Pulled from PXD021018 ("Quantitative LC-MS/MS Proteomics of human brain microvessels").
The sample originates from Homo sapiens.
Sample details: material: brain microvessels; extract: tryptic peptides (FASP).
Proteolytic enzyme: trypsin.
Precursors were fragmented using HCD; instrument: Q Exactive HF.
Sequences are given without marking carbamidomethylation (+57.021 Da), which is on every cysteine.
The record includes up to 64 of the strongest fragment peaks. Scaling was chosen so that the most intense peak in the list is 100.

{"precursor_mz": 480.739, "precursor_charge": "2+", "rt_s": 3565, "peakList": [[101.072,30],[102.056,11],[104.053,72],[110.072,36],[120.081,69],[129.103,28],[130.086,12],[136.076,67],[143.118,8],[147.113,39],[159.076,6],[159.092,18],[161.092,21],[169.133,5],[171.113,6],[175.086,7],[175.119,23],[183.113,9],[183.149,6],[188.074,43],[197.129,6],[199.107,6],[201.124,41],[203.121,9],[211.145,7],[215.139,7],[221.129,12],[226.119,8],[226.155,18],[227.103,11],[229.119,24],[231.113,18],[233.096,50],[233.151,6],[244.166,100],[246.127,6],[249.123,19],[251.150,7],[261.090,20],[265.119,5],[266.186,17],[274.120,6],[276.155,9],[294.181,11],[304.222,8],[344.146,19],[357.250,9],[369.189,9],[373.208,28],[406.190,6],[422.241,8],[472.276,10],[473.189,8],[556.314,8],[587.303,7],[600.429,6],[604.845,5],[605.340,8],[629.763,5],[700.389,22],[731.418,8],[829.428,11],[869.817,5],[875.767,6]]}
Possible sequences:
1) MELDDLPK: 99%
Formula: C41H69N9O15S
Calculated monoisotopic mass: 959.4634 Da
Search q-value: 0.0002
Cleavage: one end was not made by the enzyme
Residues the ladder does not order: none
Peaks accounted for:
mz,ion
147.11,y1
244.17,y2
357.25,y3
472.28,y4
587.30,y5
700.39,y6
829.43,y7
261.09,b2
129.10,y1-18
130.09,y1-17
226.16,y2-18
233.10,a2
344.15,internal LDD
473.19,internal ELDD
102.06,Imm-E
104.05,Imm-M